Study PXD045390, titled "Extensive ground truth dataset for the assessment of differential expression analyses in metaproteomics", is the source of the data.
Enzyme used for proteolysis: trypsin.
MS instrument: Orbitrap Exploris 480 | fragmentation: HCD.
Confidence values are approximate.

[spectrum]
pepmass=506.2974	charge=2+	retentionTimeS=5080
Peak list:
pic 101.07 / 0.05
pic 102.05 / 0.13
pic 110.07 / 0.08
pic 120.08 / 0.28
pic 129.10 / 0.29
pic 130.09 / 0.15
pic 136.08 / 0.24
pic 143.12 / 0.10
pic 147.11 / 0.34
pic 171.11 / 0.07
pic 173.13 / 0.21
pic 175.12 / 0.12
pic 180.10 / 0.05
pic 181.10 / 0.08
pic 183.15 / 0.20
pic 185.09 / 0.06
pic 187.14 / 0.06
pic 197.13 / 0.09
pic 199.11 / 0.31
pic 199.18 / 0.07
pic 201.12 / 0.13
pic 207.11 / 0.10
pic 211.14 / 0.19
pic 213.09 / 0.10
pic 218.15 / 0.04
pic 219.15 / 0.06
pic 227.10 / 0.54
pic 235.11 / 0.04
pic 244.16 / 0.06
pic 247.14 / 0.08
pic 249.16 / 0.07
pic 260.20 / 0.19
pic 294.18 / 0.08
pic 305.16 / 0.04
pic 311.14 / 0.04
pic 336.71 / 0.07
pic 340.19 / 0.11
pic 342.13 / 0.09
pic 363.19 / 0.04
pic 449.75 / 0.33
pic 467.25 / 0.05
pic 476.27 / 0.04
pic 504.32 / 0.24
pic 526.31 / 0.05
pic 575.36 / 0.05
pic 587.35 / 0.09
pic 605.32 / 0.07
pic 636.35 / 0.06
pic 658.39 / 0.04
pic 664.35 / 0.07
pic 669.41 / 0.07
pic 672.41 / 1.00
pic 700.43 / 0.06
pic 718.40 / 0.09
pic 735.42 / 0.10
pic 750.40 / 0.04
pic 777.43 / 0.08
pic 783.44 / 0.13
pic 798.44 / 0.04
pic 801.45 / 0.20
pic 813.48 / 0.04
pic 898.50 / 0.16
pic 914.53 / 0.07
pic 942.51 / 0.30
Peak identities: 147.11 is y1, 294.18 is y2, 504.32 is y4, 575.36 is y5, 672.41 is y6, 336.71 is y6^2, 801.45 is y7, 898.50 is y8, 449.75 is y8^2, 211.14 is b2, 340.19 is b3, 605.32 is b6, 129.10 is y1-H2O, 130.09 is y1-NH3, 783.44 is y7-H2O, 183.15 is a2, 199.11 is internal PE-CO, 227.10 is internal PE, 102.05 is E immonium, 120.08 is F immonium
Assignment: LPEPAPLFK
Posterior probability: 99%
Modified residues: none | Formula: C50H78N10O12 | Monoisotopic mass: 1010.5801 Da | Observed mass: 1010.580 Da